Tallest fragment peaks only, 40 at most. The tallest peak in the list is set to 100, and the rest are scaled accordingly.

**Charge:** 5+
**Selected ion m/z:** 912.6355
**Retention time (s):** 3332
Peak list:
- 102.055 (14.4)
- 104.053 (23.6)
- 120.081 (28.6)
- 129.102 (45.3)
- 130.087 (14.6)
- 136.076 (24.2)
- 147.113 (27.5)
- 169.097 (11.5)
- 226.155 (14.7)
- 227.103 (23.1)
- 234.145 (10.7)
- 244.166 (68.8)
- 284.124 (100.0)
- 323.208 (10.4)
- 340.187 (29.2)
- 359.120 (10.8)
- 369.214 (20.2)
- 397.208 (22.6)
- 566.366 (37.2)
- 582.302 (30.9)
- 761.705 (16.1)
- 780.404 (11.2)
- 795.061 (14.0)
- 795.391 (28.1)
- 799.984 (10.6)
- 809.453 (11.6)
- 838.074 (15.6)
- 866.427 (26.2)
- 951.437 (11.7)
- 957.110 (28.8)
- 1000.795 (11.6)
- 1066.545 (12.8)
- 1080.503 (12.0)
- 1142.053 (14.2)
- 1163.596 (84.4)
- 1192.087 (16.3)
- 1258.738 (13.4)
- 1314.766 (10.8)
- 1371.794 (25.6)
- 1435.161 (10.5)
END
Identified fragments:
- 102.055: Imm-E
- 104.053: Imm-M
- 120.081: Imm-F
- 129.102: y1-H2O
- 130.087: y1-NH3
- 147.113: y1
- 169.097: int(PA)
- 226.155: int(KP)
- 234.145: y2
- 284.124: int(PAD)
- 359.120: int(END)
- 369.214: int(PSLA)
- 397.208: int(PADL)
- 582.302: y11++
- 761.705: b18+++
- 780.404: y15++
- 795.391: y7
- 866.427: y8
- 957.110: b23+++
- 1000.795: b24+++
- 1066.545: y10
- 1080.503: y20-H2O++
- 1142.053: b18++
- 1163.596: y11
- 1435.161: b23++
Rank 1: LK[Carbamidomethyl]EC[Carbamidomethyl]C[Carbamidomethyl]EKPLLEKSHC[Carbamidomethyl]IAEVENDEMPADLPSLAADFVESK (long shot, 10%); or LKEC[Carbamidomethyl]C[Carbamidomethyl]EK[Carbamidomethyl]PLLEKSHC[Carbamidomethyl]IAEVENDEMPADLPSLAADFVESK (long shot, 10%); or LKEC[Carbamidomethyl]C[Carbamidomethyl]EKPLLEK[Carbamidomethyl]SHC[Carbamidomethyl]IAEVENDEMPADLPSLAADFVESK (long shot, 10%)
Localization is not certain.
Neutral mass: 4558.141 Da

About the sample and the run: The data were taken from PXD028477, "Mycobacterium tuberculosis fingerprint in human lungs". Species in the dataset: Homo sapiens and Mycobacterium tuberculosis H37Rv. The protease here was trypsin. Instrument for these spectra: Q Exactive HF-X.